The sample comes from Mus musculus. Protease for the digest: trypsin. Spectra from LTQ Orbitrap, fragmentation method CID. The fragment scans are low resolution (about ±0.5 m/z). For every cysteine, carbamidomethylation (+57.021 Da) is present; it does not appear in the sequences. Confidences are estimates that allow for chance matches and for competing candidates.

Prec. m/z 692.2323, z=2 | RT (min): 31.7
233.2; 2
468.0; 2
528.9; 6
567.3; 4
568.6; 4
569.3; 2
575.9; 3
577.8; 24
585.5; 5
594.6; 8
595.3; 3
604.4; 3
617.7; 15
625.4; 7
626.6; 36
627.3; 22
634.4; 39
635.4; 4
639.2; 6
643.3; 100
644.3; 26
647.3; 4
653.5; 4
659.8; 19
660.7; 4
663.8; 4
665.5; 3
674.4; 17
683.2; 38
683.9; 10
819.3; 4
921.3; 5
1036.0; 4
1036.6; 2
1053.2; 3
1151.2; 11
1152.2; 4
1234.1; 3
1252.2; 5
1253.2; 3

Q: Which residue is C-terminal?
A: Leucine or isoleucine, i.e. L/I.

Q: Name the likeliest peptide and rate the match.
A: LKS[+79.9663]DDS[+79.9663]DDDTL
Estimated confidence: 0.99

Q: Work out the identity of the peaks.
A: 233.2 -> y2 +TL, 639.2 -> b5, 921.3 -> b7 +S[+79.9663]D, 1036.0 -> b8 +D, 1151.2 -> b9 +D, 647.3 -> y6-98, 1053.2 -> b9-98, 1234.1 -> b10-18, 617.7 -> b10-18^2, 577.8 -> b10-98^2 or y5, 626.6 -> b10^2 or y10-18^2, 643.3 -> parent-98^2, 683.2 -> parent-18^2, 683.9 -> parent-17^2, 1152.2 -> b9 M+1

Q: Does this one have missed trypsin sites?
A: The missed-cleavage count is 1, with no cut after K2.

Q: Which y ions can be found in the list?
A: y2.

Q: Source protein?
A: UDP-sugar transporter protein SLC35A5 (Slc35a5, Q921R7), residues 427 to 437.

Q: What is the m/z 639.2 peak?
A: The annotation at m/z 639.2 is b5, which stands for the first 5 residues (LKSDD), charge 1+.